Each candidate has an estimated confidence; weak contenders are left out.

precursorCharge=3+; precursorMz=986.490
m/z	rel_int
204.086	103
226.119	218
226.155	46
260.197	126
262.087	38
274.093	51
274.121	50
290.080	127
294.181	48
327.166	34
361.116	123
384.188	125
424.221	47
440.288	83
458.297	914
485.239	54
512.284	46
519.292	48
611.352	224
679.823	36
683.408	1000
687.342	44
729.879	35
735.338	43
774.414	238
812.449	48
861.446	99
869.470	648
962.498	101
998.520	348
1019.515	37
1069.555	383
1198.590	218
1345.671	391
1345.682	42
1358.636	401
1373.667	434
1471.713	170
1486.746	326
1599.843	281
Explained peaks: 226.119 [internal PQ], 226.155 [b2], 260.197 [y2], 262.087 [internal C[+57.0215]E-CO], 274.121 [internal LC[+57.0215]], 290.080 [internal C[+57.0215]E], 327.166 [internal QPT], 361.116 [internal C[+57.0215]EA], 384.188 [internal PQSA], 424.221 [b4-NH3], 440.288 [y4-H2O], 458.297 [y4], 512.284 [b5], 611.352 [b6], 679.823 [y12²⁺], 683.408 [y6], 687.342 [b14²⁺], 774.414 [b7], 812.449 [y7], 861.446 [b8], 869.470 [y8], 962.498 [b9], 998.520 [y9], 1019.515 [b10], 1069.555 [y10], 1198.590 [y11], 1345.671 [a14], 1358.636 [y12], 1373.667 [b14], 1471.713 [y13], 1486.746 [b15], 1599.843 [b16]
Call: KPQSAVYSTGSN[-17.0265]GILLC[+57.0215]EAEGEPQPTIK (70%)
Measured neutral mass: 2956.448 Da

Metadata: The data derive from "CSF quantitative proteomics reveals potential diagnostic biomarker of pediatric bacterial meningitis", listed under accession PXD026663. The material is from Homo sapiens. Recorded for this sample: material: cerebrospinal fluid. Digestion was done with trypsin. Instrument = Q Exactive. Fragments with a clear isotope pattern were recalculated as singly charged ions.